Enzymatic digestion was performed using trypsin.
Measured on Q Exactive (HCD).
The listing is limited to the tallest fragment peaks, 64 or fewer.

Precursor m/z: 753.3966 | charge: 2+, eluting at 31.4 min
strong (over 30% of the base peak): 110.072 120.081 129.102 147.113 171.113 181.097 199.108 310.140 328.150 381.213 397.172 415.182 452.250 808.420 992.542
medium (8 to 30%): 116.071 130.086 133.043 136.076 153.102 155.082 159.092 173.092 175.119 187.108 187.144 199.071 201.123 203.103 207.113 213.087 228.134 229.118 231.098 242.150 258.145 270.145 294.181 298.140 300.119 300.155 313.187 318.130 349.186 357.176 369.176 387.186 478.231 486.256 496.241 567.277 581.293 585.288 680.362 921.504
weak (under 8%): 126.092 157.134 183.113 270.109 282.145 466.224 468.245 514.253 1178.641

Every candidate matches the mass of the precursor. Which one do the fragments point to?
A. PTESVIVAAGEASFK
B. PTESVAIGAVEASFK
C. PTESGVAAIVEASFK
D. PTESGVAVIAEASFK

B = PTESVAIGAVEASFK.

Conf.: 99%
What each peak is: 120.081 is Imm-F, 129.102 is y1-H2O, 130.086 is y1-NH3, 147.113 is y1, 171.113 is a2, 181.097 is b2-H2O, 187.108 is internal SV, 199.108 is b2, 201.123 is internal VE-CO, 203.103 is internal TE-CO, 213.087 is internal TE-H2O, 228.134 is internal GAV, 229.118 is internal VE, 231.098 is internal TE, 242.150 is internal AIG, 258.145 is internal SVA, 294.181 is y2, 300.119 is internal TES-H2O, 300.155 is a3, 310.140 is b3-H2O, 313.187 is internal AIGA, 318.130 is internal TES, 328.150 is b3, 357.176 is internal GAVE, 381.213 is y3, 387.186 is a4, 397.172 is b4-H2O, 415.182 is b4, 452.250 is y4, 486.256 is a5, 496.241 is b5-H2O, 514.253 is b5, 567.277 is b6-H2O, 581.293 is y5, 585.288 is b6, 680.362 is y6, 808.420 is y8, 921.504 is y9, 992.542 is y10, 1178.641 is y12